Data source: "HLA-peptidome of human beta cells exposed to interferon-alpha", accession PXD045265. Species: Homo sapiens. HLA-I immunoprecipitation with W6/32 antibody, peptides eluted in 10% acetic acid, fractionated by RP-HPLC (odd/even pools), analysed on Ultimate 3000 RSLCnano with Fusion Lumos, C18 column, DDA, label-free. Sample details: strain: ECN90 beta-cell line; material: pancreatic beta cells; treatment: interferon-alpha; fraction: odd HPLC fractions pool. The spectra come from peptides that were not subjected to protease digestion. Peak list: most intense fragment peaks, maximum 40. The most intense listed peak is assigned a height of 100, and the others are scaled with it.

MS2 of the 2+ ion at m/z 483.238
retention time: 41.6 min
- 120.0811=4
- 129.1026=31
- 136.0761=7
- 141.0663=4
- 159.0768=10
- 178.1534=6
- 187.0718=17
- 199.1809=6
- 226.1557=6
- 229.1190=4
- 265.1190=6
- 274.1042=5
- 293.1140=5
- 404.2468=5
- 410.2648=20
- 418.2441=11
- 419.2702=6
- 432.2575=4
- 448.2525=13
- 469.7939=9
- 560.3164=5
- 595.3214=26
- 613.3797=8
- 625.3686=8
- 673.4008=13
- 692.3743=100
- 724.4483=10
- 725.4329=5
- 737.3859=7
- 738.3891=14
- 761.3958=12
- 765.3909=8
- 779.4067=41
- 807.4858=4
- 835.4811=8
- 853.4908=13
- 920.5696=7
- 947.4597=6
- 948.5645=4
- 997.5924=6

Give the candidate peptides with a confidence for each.
GESPFSRSV, probability 99%

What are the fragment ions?
y6 (692.3743) | y7 (779.4067) | y5 (595.3214) | b2 (187.0718) | y4 (448.2525) | y7-H2O (761.3958) | a2 (159.0768) | b3 (274.1042) | imm F (120.0811)

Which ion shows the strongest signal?
Assignment for m/z 692.3743: y6, i.e. the last 6 residues (PFSRSV), charge 1+.

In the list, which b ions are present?
b2 and b3.

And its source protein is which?
Protein NDRG3 (NDRG3, Q9UGV2), residues 339 to 347.